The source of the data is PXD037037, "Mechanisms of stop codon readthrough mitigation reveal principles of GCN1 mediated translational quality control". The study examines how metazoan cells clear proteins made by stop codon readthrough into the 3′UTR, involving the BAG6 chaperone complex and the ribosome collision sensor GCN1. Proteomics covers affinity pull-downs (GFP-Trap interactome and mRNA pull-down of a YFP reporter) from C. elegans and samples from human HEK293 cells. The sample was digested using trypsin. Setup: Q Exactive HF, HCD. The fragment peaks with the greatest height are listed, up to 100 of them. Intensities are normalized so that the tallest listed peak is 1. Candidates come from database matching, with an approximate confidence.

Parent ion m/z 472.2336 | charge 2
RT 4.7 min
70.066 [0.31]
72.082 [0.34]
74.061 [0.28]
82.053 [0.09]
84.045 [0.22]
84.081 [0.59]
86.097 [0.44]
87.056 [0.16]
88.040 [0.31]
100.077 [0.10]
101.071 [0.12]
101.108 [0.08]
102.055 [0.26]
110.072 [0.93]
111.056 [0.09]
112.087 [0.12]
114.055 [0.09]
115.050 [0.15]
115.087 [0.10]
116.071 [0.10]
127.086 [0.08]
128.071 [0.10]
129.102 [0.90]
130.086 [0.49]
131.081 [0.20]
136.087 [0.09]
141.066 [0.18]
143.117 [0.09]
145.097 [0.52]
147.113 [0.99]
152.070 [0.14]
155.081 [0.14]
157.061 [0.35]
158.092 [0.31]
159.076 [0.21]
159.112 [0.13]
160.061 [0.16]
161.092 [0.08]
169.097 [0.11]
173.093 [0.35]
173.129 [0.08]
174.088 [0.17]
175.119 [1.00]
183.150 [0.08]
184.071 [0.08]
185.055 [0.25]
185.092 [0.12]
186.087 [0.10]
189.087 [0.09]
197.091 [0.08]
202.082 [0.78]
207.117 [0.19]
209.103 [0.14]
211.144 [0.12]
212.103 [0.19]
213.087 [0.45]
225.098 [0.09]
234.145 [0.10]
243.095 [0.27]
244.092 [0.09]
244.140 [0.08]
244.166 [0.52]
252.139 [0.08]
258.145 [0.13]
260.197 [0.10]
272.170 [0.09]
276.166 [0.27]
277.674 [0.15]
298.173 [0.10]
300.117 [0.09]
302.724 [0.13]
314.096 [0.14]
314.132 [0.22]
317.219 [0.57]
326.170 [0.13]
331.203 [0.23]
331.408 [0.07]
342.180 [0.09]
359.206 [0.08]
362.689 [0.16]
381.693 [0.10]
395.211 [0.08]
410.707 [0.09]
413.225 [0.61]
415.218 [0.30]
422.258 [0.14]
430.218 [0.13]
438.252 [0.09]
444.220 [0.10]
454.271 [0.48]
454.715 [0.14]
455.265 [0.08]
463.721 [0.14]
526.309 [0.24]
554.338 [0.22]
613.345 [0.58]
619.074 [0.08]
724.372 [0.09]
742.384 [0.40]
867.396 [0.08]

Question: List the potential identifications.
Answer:
  SNESIHTR 0.99

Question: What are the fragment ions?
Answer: y1 (175.119); y2 (276.166); y3 (413.225); y4 (526.309); y5 (613.345); y6 (742.384); b2 (202.082); y1-NH3 (158.092); y3-H2O (395.211); y6-H2O (724.372); y6-H2O++ (362.689); b2-H2O (184.071); b2-NH3 (185.055); b3-NH3 (314.096); a2 (174.088); precursor-NH3++ (463.721); immonium T (74.061); immonium E-H2O (84.045); immonium L/I (86.097); immonium N (87.056); immonium E (102.055); immonium H (110.072); immonium R-NH3 (112.087)

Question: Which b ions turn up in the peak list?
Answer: b2.

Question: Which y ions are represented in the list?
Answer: y1, y2, y3, y4, y5 and y6.